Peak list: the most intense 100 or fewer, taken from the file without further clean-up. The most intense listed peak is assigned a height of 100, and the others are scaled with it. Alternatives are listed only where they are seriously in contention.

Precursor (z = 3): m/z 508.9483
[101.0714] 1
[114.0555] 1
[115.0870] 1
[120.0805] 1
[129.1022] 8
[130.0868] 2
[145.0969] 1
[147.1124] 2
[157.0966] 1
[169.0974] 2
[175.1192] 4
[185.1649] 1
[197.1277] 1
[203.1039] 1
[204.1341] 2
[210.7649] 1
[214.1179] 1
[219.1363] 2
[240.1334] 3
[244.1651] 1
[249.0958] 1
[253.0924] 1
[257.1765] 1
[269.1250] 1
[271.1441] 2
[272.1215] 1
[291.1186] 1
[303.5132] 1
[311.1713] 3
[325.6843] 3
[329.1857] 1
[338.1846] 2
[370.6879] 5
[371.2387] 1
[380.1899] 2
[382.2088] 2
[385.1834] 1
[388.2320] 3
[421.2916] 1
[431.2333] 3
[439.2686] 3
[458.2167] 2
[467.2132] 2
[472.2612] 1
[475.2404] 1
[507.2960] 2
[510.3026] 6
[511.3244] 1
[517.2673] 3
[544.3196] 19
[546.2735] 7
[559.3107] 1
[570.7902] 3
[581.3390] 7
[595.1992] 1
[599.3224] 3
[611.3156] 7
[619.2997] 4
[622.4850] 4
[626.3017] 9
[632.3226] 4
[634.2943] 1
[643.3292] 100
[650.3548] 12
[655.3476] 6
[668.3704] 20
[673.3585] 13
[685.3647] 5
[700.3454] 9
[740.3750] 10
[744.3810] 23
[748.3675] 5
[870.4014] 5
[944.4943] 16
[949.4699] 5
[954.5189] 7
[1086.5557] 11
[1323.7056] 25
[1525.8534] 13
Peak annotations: int. AP (169.0974); y1 (175.1192); int. AAA (214.1179); int. AAP (240.1334); int. AAPA (311.1713); b8-H2O 2+ (325.6843); y2 (338.1846); b5 (439.2686); y3-NH3 (458.2167); y3 (475.2404); y4 (546.2735); y11-NH3 2+ (570.7902); b7 (581.3390); y5-NH3 (626.3017); y5 (643.3292); b8-H2O (650.3548); b8 (668.3704); y6 (744.3810); y8 (944.4943); y10 (1086.5557)
Interpretation: KAAPAAASLTPAHYR
Conf.: 0.99
PTMs: none
Chemical formula: C68H109N21O19
Matched intensity: 52%
Bonds covered: 9 of 14
Source protein: Uncharacterized protein (CHLRE_01g001100v5, A0A2K3E4N7)
Measured neutral mass: 1523.823 Da
Stretches of unproven order: K1-A5

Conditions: This one is from Chlamydomonas reinhardtii. Sample conditions: material: cells, membrane-enriched pellet; treatment: control (UV-B blocked); time: 16 h; medium: High Salt Medium. Digestion of the proteins employed trypsin. The data come from Q Exactive HF.